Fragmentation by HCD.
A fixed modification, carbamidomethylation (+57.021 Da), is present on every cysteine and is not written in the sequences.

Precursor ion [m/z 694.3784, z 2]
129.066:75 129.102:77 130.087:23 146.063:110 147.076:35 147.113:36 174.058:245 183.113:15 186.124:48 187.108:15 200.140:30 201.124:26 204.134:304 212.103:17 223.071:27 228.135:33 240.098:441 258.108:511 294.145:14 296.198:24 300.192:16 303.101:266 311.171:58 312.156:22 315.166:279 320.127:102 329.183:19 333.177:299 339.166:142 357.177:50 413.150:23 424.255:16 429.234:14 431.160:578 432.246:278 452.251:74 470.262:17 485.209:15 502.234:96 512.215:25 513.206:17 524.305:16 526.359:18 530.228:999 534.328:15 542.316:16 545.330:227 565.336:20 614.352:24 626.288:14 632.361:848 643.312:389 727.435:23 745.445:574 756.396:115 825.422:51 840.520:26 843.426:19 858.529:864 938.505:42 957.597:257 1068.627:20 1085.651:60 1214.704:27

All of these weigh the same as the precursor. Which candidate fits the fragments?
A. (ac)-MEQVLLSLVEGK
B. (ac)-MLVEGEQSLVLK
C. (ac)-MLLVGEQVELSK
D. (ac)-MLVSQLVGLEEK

A, (ac)-MEQVLLSLVEGK. Looking at matched b and y ions, we get 18 for A, 3 for B, 3 for C and 3 for D.

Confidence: 0.99
Annotation: 129.102 y1-H2O | 130.087 y1-NH3 | 146.063 a1 | 147.113 y1 | 174.058 b1 | 183.113 int LS-H2O | 186.124 y2-H2O | 187.108 y2-NH3 | 200.140 int QV-CO | 201.124 int LS | 204.134 y2 | 228.135 int QV | 240.098 int EQ-H2O | 258.108 int EQ | 300.192 int SLV | 303.101 b2 | 315.166 y3-H2O | 333.177 y3 | 339.166 int EQV-H2O | 357.177 int EQV | 413.150 b3-H2O | 429.234 int SLVE | 431.160 b3 | 432.246 y4 | 470.262 int EQVL | 502.234 a4 | 512.215 b4-H2O | 513.206 b4-NH3 | 530.228 b4 | 534.328 y10-H2O(2+) | 545.330 y5 | 614.352 y6-H2O | 626.288 b5-NH3 | 632.361 y6 | 643.312 b5 | 727.435 y7-H2O | 745.445 y7 | 756.396 b6 | 825.422 b7-H2O | 840.520 y8-H2O | 843.426 b7 | 858.529 y8 | 938.505 b8-H2O | 957.597 y9 | 1068.627 y10-NH3 | 1085.651 y10 | 1214.704 y11